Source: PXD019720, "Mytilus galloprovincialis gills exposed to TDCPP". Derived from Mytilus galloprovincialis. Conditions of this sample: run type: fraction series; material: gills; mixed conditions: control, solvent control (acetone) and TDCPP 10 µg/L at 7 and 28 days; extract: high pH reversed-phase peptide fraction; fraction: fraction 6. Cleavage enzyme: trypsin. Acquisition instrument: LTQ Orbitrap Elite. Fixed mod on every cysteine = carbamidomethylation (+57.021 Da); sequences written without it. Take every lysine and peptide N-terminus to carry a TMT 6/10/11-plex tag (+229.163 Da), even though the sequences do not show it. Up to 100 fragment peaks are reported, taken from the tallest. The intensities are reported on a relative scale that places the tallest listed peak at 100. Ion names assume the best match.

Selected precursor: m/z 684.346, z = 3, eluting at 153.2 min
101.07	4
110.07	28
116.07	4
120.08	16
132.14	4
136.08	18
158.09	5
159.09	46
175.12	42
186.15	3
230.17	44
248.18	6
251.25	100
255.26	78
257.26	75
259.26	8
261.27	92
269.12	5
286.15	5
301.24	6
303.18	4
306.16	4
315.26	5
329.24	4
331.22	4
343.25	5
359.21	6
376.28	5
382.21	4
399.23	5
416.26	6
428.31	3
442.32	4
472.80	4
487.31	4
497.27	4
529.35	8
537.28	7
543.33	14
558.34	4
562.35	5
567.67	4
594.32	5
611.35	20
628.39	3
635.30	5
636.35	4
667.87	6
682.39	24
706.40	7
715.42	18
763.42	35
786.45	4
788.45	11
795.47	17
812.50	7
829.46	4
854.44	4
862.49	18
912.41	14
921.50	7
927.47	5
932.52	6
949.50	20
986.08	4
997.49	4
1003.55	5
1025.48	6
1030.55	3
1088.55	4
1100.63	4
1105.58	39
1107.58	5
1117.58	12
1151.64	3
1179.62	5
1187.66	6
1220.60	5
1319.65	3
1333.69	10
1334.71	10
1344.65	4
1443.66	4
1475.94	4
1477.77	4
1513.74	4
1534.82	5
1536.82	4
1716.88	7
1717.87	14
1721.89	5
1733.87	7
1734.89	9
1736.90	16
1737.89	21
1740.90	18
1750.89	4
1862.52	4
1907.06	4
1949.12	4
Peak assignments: 175.12 y(1); 537.28 y(5); 636.35 y(6); 927.47 y(8); 635.30 b(4); 912.41 b(7); 1025.48 b(8); 158.09 y(1)-NH3; 1179.62 y(11)-NH3; 997.49 a(8); 101.07 immonium Q; 120.08 immonium F; 136.08 immonium Y; 230.17 whole tag
Best hit: GTCSYGGIVYQVGASFR (prob. 90%)
Intensity explained: 15%
Cleavages seen: 7 of 16
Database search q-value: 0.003
Source protein: VWFC domain-containing protein (MGAL_10B074676, A0A8B6EZH8)
Residues: 157-173
Species: Mytilus galloprovincialis
Neutral mass: 2050.016 Da
Order taken from the database: G1-S4, Y5-G7, Y10-Q11, G13-F16